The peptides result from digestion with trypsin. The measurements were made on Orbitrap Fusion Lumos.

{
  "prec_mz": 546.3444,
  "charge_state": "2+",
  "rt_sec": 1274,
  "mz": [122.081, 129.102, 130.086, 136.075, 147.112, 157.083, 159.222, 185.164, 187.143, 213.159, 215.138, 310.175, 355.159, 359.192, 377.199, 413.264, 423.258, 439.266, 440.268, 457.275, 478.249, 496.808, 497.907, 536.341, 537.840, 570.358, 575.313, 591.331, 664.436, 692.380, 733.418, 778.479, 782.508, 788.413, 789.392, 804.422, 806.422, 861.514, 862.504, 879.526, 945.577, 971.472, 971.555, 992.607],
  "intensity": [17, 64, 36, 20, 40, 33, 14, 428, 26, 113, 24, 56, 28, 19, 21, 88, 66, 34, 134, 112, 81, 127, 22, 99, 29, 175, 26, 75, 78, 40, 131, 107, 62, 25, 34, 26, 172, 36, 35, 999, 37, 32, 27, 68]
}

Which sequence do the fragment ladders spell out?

The neutral mass is 1090.674 Da for the 2+ precursor at m/z 546.3444.

y ladder as read from the C-terminus, with water plus a proton (19.018) as the base:
y1 147.112: +128.094 = K
y2 310.175: +163.063 = Y
y3 423.258: +113.083 = L/I
y4 536.341: +113.083 = L/I
y5 664.436: +128.095 = K
y6 778.479: +114.043 = N
y7 879.526: +101.047 = T
y8 992.607: +113.081 = L/I
Mass difference, last y ion to MH+: 99.07 = V

Reading from the N-terminal end, the b series starts at a proton (1.007):
b2 213.159: +212.152 = a gap that could be L/I + V
b 782.508: +569.349 = unidentified residues
b 945.577: +163.069 = Y
From the final b ion to the whole peptide (MH+ minus water): 128.09 = K

The peptide comes out as VITNKLLYK, calculated mass 1090.675 Da. The ladders do not distinguish L from I.

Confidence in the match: 0.99
Explained peaks:
ion	m/z
y1-H2O	129.102
y1-NH3	130.086
imm(Y)	136.075
y1	147.112
a2	185.164
IT-CO internal	187.143
b2	213.159
IT internal	215.138
y2	310.175
y3	423.258
y7 2+	440.268
ITNK internal	457.275
y8 2+	496.808
y4	536.341
y5	664.436
y6	778.479
b7	782.508
y7-H2O	861.514
y7-NH3	862.504
y7	879.526
b8	945.577
y8	992.607
Likely also present: DGLNTLTETK/2 at m/z 546.28, with y3 377.199, y4 478.249, y5 591.331, y6 692.380, y7 806.422